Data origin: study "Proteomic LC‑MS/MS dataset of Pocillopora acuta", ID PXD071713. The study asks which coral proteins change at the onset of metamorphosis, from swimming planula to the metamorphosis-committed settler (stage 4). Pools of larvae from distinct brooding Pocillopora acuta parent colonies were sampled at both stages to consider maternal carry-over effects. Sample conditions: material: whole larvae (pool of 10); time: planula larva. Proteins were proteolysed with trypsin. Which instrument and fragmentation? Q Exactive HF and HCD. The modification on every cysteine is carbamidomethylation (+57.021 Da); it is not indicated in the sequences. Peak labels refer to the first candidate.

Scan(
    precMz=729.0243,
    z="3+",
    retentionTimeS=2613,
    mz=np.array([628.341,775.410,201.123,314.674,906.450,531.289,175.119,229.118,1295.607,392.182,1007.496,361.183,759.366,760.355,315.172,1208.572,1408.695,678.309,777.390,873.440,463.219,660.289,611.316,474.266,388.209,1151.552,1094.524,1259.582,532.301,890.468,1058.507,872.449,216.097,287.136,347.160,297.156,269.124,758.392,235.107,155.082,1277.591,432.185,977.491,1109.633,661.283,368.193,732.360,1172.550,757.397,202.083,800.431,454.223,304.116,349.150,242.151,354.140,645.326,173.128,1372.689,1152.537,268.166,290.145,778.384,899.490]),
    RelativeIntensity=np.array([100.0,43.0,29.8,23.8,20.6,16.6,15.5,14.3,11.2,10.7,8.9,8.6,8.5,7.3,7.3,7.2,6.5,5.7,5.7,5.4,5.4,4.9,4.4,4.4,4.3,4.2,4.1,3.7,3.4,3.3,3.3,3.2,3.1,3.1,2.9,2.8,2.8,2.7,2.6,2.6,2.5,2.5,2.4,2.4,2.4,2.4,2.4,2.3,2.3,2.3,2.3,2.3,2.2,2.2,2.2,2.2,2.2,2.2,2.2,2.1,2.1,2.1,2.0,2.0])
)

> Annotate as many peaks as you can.
155.082 internal PG, 175.119 y1, 201.123 a2, 202.083 internal SGG, 216.097 internal NT, 229.118 b2, 235.107 internal YA, 242.151 internal GIA, 268.166 internal PGI, 269.124 internal ANT-H2O, 287.136 internal ANT, 290.145 y2, 314.674 y6^2+, 349.150 internal YAN, 361.183 y3, 388.209 y7^2+, 392.182 b3, 463.219 b4, 474.266 y4, 531.289 y5, 611.316 y6-NH3, 628.341 y6, 661.283 b6-NH3, 678.309 b6, 757.397 y7-H2O, 759.366 b7-H2O, 760.355 b7-NH3, 775.410 y7, 872.449 b8-H2O, 873.440 b8-NH3, 890.468 b8, 906.450 y8, 977.491 b9, 1007.496 y9, 1094.524 y10, 1151.552 y11, 1208.572 y12, 1277.591 y13-H2O, 1295.607 y13, 1408.695 y14

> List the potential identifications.
DLYANTVLSGGSTMFPGIADR (prob. 0.99)